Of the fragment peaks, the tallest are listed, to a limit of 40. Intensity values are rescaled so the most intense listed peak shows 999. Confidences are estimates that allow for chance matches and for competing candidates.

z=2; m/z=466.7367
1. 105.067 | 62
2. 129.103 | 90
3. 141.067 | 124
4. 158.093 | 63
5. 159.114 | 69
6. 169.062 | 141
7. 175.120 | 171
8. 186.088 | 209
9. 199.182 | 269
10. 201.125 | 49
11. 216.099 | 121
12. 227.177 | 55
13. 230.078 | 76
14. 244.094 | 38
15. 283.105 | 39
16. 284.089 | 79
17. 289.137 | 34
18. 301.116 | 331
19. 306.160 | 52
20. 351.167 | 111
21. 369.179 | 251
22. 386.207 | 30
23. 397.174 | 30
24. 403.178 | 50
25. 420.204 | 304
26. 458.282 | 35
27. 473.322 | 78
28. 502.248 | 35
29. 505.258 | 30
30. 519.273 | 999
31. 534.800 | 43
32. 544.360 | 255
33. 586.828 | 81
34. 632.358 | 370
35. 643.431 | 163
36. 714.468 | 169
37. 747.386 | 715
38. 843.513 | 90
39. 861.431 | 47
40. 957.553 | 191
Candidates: {"ANDIVNMR": 0.99}
PTMs: none; Chemical formula: C37H65N13O13S; Cleavages seen: 7 of 7; Source protein: Cobyric acid synthase (cobQ, A0A8S0W8L8); Taxon: Acididesulfobacillus acetoxydans; Residues whose order the peaks leave open: none
Fragment ions: 158.093 [a2], 169.062 [b2-NH3], 175.120 [y1], 186.088 [b2], 230.078 [internal-ND], 283.105 [b3-H2O], 284.089 [b3-NH3], 289.137 [y2-NH3], 301.116 [b3], 306.160 [y2], 397.174 [b4-NH3], 403.178 [y3-NH3], 420.204 [y3], 502.248 [y4-NH3], 519.273 [y4], 632.358 [y5], 747.386 [y6], 861.431 [y7]
Likely interfering peptide: LISQNEAVAAVKR (3+), giving 227.177 [b2], 473.322 [y4], 544.360 [y5], 643.431 [y6], 714.468 [y7], 843.513 [y8], 957.553 [y9]

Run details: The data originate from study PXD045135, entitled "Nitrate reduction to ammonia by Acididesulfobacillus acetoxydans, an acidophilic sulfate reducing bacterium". Organism of origin: Acididesulfobacillus acetoxydans. The proteins underwent trypsin digestion. Tandem mass spectra were obtained on Orbitrap Exploris 480 by means of HCD fragmentation.